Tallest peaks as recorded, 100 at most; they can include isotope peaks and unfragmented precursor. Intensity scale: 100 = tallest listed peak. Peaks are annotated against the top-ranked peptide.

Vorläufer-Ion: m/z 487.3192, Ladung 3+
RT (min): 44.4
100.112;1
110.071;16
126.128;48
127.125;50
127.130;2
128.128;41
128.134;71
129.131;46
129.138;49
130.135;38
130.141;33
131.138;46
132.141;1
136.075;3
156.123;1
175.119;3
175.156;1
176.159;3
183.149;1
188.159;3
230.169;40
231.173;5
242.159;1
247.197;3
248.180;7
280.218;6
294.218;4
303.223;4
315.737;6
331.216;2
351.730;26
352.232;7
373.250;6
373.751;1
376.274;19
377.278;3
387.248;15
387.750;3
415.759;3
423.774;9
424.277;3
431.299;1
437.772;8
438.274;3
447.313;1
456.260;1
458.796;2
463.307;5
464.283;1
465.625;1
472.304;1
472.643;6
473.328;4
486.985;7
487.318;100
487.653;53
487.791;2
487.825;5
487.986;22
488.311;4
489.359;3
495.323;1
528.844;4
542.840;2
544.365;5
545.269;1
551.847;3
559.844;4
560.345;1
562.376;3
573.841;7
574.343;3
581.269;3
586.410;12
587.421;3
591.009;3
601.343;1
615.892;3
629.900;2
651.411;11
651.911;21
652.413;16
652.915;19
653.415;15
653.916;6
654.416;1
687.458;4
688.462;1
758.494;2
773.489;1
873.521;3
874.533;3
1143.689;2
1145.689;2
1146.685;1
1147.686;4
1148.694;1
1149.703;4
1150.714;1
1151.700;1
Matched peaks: 126.128 (reporter), 127.125 (reporter), 127.130 (reporter), 128.128 (reporter), 128.134 (reporter), 129.131 (reporter), 129.138 (reporter), 130.135 (reporter), 130.141 (reporter), 131.138 (reporter), 132.141 (reporter 13C), 230.169 (cleaved tag), 231.173 (cleaved tag 13C), 294.218 (b_1²⁺), 376.274 (y_1), 377.278 (y_1 13C), 387.248 (b_3²⁺), 387.750 (b_3²⁺ 13C), 437.772 (b_4²⁺), 438.274 (b_4²⁺ 13C), 487.318 (prec³⁺), 487.653 (prec³⁺ 13C), 487.986 (prec³⁺ 13C2), 489.359 (y_2), 542.840 (b_6²⁺), 586.410 (y_3), 587.421 (b_1), 687.458 (y_4), 688.462 (y_4 13C), 773.489 (b_3), 873.521 (y_6)
ID: (+229.16)-K(+229.16)GETPLK(+229.16) [95%]
PTMs: a TMT 6/10/11-plex tag on the N-terminus, a TMT 6/10/11-plex tag on K1 and a TMT 6/10/11-plex tag on K7
Formula: C58[13C]12H121N12[15N]3O17
Monoisotopic mass: 1458.9378 Da
Cleavages seen: 5 of 6
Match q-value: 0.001
Neutral mass: 1458.936 Da
Order not shown by the fragments: G2-E3

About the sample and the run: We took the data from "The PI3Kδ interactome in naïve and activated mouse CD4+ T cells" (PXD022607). Taxonomy: Mus musculus. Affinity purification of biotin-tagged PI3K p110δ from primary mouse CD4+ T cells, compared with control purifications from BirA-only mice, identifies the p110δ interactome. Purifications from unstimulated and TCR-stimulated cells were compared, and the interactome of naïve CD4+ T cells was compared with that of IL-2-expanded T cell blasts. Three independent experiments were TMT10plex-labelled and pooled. Sample details: material: CD4+ T cell blasts; extract: streptavidin affinity purification; mixed: p110δ-AviTag vs control pull-down, unstimulated vs TCR-stimulated. The proteins were cleaved with trypsin. Precursors were fragmented using HCD; instrument: Q Exactive Plus.